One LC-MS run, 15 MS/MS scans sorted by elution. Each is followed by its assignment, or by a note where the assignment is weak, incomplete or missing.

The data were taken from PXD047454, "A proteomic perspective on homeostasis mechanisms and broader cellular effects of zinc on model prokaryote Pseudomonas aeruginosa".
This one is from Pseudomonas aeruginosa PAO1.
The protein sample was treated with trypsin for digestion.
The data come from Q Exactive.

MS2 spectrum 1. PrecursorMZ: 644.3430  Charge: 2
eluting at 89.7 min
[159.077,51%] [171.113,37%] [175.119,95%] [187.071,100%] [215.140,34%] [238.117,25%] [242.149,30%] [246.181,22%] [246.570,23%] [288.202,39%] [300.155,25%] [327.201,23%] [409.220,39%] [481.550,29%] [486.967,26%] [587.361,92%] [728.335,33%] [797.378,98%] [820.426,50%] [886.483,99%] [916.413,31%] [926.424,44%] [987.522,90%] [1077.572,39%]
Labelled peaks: 187.071 (b2+); 886.483 (y8+); 797.378 (b8+); 587.361 (y5+); 987.522 (y9+); 159.077 (a2+); 215.140 (internal LT); 300.155 (b3+); 246.181 (y2+)
Possible identities:
- GELTGQNPMLVK as its M+1 isotope | 99%
Modified residues: none; Calculated mass: 1285.6700 Da; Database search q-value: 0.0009

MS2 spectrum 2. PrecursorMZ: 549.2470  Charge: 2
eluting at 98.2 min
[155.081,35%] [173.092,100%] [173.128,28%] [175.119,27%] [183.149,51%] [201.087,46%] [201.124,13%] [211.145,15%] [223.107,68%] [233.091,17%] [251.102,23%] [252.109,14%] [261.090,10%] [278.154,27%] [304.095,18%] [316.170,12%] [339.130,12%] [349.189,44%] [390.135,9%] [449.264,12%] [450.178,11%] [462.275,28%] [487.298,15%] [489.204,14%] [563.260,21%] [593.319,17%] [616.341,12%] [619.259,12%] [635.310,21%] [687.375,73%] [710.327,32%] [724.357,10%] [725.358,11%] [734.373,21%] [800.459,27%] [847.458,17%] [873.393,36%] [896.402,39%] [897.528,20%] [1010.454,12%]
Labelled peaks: 173.092 (a2+); 201.087 (b2+); 349.189 (y3+); 896.402 (y8+); 462.275 (y4+); 278.154 (y2+); 304.095 (internal GDM); 593.319 (y5+); 316.170 (internal MLA); 725.358 (y6+ isotope); 724.357 (y6+)
Possible identities:
- AEGDMMLAMK as its M+1 isotope | 99%
Modified residues: none; Calculated mass: 1095.4763 Da; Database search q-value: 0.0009

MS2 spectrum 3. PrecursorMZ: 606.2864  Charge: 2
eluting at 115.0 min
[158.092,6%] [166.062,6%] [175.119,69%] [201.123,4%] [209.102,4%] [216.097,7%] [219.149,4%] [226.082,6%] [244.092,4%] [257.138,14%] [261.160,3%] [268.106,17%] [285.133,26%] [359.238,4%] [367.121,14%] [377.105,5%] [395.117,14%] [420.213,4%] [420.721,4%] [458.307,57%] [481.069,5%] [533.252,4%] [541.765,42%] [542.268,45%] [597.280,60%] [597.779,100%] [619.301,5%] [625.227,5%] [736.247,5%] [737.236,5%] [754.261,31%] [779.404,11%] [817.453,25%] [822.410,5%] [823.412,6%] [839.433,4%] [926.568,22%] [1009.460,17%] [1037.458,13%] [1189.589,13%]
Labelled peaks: 597.779 (p-NH3++); 175.119 (y1+); 597.280 (p-H2O++); 458.307 (y4+); 542.268 (y9++ isotope); 541.765 (y9++); 754.261 (b6+); 817.453 (y7+); 1009.460 (a9+); 395.117 (b3+); 367.121 (a3+); 1037.458 (b9+); 216.097 (a2+); 158.092 (y1-NH3+); 226.082 (b2-H2O+); 736.247 (b6-H2O+); 737.236 (b6-NH3+); 377.105 (b3-H2O+); 359.238 (y3+); 244.092 (b2+); 533.252 (y9-NH3++)
Possible identities:
- ENEPFDVALR and a sodium ion in place of a proton (+21.982 Da), position not fixed by the fragments | 90%

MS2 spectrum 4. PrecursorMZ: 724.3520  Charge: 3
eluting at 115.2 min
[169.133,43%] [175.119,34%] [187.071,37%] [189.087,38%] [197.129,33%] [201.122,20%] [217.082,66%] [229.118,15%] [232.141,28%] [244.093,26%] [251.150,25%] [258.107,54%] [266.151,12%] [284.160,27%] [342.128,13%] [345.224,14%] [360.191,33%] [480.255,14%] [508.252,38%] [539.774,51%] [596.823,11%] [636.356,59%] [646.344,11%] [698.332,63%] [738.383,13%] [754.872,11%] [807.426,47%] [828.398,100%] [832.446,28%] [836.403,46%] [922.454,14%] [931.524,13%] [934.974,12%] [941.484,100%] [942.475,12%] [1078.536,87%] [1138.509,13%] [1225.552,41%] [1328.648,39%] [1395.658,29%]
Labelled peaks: 217.082 (b2+); 698.332 (y13++); 636.356 (y5+); 807.426 (y7+); 836.403 (y15++); 1225.552 (y11+); 189.087 (a2+); 175.119 (y1+); 360.191 (internal PVY); 1395.658 (y13+); 232.141 (y2+); 284.160 (internal SPV); 922.454 (y8+); 345.224 (y3+); 266.151 (internal SPV-H2O); 754.872 (y14++)
Possible identities:
- SESPVYLGLSSEDGNPH(+57.02)LGR | 75%

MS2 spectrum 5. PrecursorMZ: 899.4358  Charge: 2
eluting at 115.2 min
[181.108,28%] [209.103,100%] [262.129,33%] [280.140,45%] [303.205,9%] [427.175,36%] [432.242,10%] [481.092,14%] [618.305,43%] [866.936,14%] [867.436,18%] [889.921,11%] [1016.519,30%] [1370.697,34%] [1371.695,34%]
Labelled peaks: 209.103 (b2+); 280.140 (b3+); 618.305 (y6+); 427.175 (b4+); 1371.695 (y13+ isotope); 1370.697 (y13+); 262.129 (b3-H2O+); 1016.519 (y10+); 181.108 (a2+); 867.436 (p-CH4SO++ isotope); 866.936 (p-CH4SO++); 889.921 (p-H2O++); 432.242 (y4+); 303.205 (y3+)
Possible identities:
- HAAM(+15.99)PAWGEVIGEEGVK as its M+1 isotope | 90%
Modified residues: oxidation on M4; Calculated mass: 1795.8563 Da; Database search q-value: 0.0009

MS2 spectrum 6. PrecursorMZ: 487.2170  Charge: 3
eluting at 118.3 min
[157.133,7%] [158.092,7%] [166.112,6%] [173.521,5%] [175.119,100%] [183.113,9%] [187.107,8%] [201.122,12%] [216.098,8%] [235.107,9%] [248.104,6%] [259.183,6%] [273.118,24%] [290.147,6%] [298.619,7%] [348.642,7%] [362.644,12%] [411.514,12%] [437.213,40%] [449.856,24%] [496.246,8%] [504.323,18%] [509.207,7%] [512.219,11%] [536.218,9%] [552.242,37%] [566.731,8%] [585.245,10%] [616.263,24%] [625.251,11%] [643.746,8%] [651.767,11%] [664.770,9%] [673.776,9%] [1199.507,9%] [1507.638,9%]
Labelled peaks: 175.119 (y1+); 437.213 (y3+); 552.242 (y4+); 616.263 (y11++); 273.118 (y2-NH3+); 201.122 (a2+); 664.770 (y12-H2O++); 673.776 (y12++); 566.731 (y10++); 158.092 (y1-NH3+); 290.147 (y2+)
Possible identities:
- LDVATGEAIDFDR with a calcium ion in place of two protons (+37.947 Da); the site is not settled | 90%

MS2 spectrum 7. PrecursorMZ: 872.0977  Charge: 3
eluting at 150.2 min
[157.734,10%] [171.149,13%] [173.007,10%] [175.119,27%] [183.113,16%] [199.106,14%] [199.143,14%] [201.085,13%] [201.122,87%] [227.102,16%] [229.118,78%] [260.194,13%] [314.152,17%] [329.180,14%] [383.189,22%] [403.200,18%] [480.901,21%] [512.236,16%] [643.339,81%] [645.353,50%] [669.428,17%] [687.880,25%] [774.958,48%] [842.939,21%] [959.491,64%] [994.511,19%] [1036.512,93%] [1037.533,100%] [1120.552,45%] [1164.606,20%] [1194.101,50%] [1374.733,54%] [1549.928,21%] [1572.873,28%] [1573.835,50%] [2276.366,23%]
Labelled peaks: 1036.512 (y8+); 201.122 (a2+); 229.118 (b2+); 959.491 (y16++); 1374.733 (y11+); 1572.873 (y13+); 175.119 (y1+); 687.880 (y11++); 842.939 (y14-NH3++); 1164.606 (y9+); 227.102 (internal Q(+0.98)P); 199.106 (internal PT)
Possible identities:
- VEFSYASEQ(+0.98)PTPLKPSSYQWIR | 80%
- VEFSYASEQPTPLKPSSYQWIR as its M+1 isotope | 10%

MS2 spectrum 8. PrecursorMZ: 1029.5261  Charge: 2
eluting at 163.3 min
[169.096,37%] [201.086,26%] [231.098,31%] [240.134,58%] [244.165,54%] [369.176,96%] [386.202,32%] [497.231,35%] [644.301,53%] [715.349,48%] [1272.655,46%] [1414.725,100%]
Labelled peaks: 1414.725 (y13+); 369.176 (b4+); 240.134 (b3+); 244.165 (y2+); 644.301 (b6+); 1272.655 (y11+); 169.096 (b2+); 497.231 (b5+); 201.086 (internal AE)
Possible identities:
- PAAEQFAASVESLQWQAPK | 90%
Modified residues: none; Calculated mass: 2057.0218 Da; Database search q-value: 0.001

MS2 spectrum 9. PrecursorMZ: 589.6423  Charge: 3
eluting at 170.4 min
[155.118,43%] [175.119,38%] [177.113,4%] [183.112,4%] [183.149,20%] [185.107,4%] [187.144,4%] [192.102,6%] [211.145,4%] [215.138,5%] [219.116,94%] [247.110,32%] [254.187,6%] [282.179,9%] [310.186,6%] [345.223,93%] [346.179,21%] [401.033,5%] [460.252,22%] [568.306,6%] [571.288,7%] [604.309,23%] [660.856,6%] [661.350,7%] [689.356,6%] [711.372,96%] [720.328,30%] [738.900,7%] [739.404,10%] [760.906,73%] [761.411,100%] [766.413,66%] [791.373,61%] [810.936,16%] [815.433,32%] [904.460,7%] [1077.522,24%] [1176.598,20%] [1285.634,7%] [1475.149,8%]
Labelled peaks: no ion series assigned
Possible identities: none found

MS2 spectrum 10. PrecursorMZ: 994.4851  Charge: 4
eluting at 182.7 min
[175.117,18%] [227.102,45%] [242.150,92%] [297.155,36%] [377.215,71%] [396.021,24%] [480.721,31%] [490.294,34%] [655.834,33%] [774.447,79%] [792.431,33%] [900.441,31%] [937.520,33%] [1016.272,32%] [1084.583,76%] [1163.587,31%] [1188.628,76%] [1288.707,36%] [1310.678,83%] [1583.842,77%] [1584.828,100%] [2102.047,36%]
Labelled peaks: 242.150 (internal AGL); 1310.678 (y11+); 774.447 (y7+); 1084.583 (b10+); 377.215 (y3+); 227.102 (internal PE); 490.294 (y4+); 655.834 (y11++); 937.520 (y8+); 900.441 (b8+); 175.117 (y1+)
Possible identities:
- LTQEQTQALADAGLDYYNHNLDTSPEFYGNIITTR as its M+2 isotope | 55%

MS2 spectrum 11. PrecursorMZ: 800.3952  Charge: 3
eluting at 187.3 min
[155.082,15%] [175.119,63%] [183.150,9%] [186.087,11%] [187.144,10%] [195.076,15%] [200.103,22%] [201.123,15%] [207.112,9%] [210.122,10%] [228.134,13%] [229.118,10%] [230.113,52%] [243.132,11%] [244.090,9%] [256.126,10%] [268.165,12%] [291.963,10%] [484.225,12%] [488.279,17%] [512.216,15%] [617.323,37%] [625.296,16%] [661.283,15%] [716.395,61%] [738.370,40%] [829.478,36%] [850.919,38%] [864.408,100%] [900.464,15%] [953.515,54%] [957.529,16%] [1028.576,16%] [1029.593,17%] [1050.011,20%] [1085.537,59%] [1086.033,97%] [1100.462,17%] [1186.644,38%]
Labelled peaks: 1086.033 (y20++ isotope); 175.119 (y1+); 716.395 (y6+); 1085.537 (y20++); 230.113 (b2+); 850.919 (y15++); 1186.644 (y11+); 617.323 (y5+); 829.478 (y7+); 200.103 (internal QA); 1050.011 (y19++); 488.279 (y4+); 1100.462 (b10+); 957.529 (y8+); 1028.576 (y9+); 201.123 (internal IS); 512.216 (b5-NH3+); 900.464 (y16++); 186.087 (internal AN); 229.118 (internal VE)
Possible identities:
- TQANNAVYTDISAAQLVEEAIR and a sodium ion in place of a proton (+21.982 Da), position not fixed by the fragments | 90%

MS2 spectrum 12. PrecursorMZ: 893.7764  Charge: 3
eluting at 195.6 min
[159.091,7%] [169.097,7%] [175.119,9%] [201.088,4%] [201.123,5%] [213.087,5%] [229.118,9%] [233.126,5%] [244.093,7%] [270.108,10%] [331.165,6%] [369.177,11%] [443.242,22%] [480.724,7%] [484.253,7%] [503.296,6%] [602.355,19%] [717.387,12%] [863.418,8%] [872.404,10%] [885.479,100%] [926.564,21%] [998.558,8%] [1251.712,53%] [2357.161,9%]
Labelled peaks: 885.479 (y8+); 443.242 (y8++); 602.355 (y5+); 717.387 (y6+); 369.177 (b4-H2O+); 270.108 (b3-H2O+); 175.119 (y1+); 998.558 (y9+); 244.093 (internal NE); 169.097 (internal PA); 159.091 (Imm-W); 503.296 (y4+); 201.123 (internal VT); 201.088 (b2+)
Possible identities:
- AESVMLATWYDGLNELPADVTLNR as its M+1 isotope | 90%
Modified residues: none; Calculated mass: 2677.3058 Da; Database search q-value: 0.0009

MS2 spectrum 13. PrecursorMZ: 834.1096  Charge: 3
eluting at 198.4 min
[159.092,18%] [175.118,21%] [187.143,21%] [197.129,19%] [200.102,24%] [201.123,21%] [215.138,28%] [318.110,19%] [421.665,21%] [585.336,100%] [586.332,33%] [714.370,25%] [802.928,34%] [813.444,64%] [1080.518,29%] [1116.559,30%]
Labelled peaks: 585.336 (y5+); 813.444 (y7+); 1116.559 (y10+); 215.138 (b2+); 714.370 (y6+); 200.102 (internal AQ); 187.143 (a2+); 201.123 (internal LS); 175.118 (y1+); 197.129 (b2-H2O+)
Possible identities:
- LTLQTALGAAQMALSSEVEPAELR as its M+1 isotope | 90%
Modified residues: none; Calculated mass: 2498.3050 Da; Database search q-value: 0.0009

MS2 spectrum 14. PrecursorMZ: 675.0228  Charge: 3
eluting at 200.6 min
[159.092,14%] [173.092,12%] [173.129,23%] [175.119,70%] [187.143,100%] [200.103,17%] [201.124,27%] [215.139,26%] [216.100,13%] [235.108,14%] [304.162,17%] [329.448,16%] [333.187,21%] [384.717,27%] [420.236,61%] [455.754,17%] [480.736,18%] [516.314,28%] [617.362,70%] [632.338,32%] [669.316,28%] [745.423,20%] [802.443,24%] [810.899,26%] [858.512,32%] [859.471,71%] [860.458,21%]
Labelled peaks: 187.143 (a2+); 617.362 (y5+); 175.119 (y1+); 858.512 (y7+); 516.314 (y4+); 201.124 (internal SL); 215.139 (b2+); 173.129 (internal SL-CO); 745.423 (y6+); 304.162 (y2+); 216.100 (internal QS)
Possible identities:
- TLDFEQSLTELQTLVER as its M+1 isotope | 90%
Modified residues: none; Calculated mass: 2021.0317 Da; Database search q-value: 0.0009

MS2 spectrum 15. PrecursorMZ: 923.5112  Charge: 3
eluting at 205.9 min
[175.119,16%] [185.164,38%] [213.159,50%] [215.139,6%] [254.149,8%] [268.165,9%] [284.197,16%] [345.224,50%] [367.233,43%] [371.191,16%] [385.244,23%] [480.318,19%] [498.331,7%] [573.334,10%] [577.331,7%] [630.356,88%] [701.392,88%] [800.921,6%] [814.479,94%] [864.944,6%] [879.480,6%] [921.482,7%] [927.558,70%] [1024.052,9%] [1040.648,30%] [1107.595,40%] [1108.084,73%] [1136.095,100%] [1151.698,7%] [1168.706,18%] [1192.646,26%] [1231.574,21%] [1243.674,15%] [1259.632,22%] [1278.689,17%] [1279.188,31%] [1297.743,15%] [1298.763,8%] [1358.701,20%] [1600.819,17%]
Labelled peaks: 1136.095 (y22++); 814.479 (y8+); 701.392 (y7+); 630.356 (y6+); 927.558 (y9+); 213.159 (b2+); 345.224 (y3+); 367.233 (b4-H2O+); 1107.595 (y21++); 185.164 (a2+); 1279.188 (y25++ isotope); 1040.648 (y10+); 1192.646 (y23++); 385.244 (b4+); 1259.632 (b13+); 1358.701 (b14+); 480.318 (b5-H2O+); 1168.706 (y11+); 1278.689 (y25++); 1600.819 (b16+); 175.119 (y1+); 284.197 (b3+); 371.191 (internal LEQ); 1297.743 (y12+); 573.334 (y5+); 268.165 (internal LGP); 498.331 (b5+); 215.139 (internal TL); 879.480 (y16++)
Possible identities:
- IVATLGPASNSPEVLEQLILAGIDVAR + a sodium ion in place of a proton (+21.982 Da) (site open) | 90%